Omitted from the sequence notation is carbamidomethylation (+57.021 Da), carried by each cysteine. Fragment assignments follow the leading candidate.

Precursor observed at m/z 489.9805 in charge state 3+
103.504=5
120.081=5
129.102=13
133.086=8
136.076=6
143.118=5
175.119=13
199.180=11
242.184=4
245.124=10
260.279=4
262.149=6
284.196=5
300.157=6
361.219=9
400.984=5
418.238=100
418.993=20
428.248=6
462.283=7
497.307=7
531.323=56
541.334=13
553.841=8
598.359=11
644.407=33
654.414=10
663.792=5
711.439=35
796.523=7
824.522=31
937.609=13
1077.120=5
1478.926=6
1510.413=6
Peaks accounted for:
* 143.118 = a(2)
* 175.119 = y(1)
* 242.184 = internal LK
* 245.124 = y(2)-NH3
* 262.149 = y(2)
* 284.196 = b(3)
* 300.157 = internal ADI
* 361.219 = y(3)
* 418.238 = y(4)
* 428.248 = internal LKAD
* 531.323 = y(5)
* 598.359 = b(6)
* 644.407 = y(6)
* 711.439 = b(7)
* 796.523 = a(8)
* 824.522 = b(8)
* 937.609 = b(9)
Suggested sequence: GILKADIILIGVSR
Certainty: 0.99
Mods: none; Formula: C67H122N18O18; Calculated monoisotopic mass: 1466.9184 Da; Intensity explained: 71%; Bonds covered: 9 of 13; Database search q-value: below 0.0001; Residues the ladder does not order: G1-L3, K4-D6

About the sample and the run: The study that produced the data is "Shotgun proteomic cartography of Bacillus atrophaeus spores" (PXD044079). Taxon: Bacillus atrophaeus ATCC 9372. Proteolysis was carried out with trypsin. Which instrument? Q Exactive HF.